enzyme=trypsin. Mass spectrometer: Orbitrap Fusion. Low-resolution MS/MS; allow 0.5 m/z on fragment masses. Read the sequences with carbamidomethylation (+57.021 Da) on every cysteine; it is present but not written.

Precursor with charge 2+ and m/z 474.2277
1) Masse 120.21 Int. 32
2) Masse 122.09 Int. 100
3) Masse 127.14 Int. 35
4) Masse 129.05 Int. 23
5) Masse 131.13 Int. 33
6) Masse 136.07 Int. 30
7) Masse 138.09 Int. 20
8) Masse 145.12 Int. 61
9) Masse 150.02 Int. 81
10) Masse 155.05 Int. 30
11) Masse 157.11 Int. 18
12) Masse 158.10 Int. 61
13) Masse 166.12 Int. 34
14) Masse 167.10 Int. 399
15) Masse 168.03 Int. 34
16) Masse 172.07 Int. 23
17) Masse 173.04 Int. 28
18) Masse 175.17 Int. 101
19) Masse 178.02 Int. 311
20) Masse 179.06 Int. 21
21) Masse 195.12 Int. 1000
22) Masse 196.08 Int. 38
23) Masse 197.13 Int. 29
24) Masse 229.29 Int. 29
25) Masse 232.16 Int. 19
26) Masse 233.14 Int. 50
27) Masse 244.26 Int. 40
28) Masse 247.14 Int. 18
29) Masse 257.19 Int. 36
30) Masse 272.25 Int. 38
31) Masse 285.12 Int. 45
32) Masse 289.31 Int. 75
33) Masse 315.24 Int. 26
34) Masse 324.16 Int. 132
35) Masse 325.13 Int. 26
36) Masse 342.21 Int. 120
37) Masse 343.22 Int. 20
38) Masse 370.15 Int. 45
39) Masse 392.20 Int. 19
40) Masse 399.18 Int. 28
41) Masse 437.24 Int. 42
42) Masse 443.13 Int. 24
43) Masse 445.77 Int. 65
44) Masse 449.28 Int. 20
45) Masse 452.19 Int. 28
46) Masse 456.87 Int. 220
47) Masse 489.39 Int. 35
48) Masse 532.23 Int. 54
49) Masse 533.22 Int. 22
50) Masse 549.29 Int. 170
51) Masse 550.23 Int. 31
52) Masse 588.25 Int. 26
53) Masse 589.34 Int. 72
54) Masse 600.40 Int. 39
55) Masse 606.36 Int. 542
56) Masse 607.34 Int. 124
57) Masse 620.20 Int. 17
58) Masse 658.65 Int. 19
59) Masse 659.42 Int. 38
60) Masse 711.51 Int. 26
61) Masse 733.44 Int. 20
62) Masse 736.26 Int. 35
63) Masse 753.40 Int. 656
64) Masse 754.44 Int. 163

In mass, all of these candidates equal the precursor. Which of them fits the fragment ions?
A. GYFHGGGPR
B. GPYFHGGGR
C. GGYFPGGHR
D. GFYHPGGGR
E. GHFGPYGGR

The answer is E, GHFGPYGGR.

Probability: 99%
Annotation: immonium F at 120.21 | immonium Y at 136.07 | y1-H2O at 157.11 | y1-NH3 at 158.10 | a2 at 167.10 | y1 at 175.17 | b2 at 195.12 | y2 at 232.16 | y3-NH3 at 272.25 | y3 at 289.31 | b3-H2O at 324.16 | b3 at 342.21 | b4 at 399.18 | y8++ at 445.77 | y4 at 452.19 | y5 at 549.29 | y5 iso1 at 550.23 | y6-NH3 at 589.34 | y6 at 606.36 | y6 iso1 at 607.34 | b6 at 659.42 | y7 at 753.40 | y7 iso1 at 754.44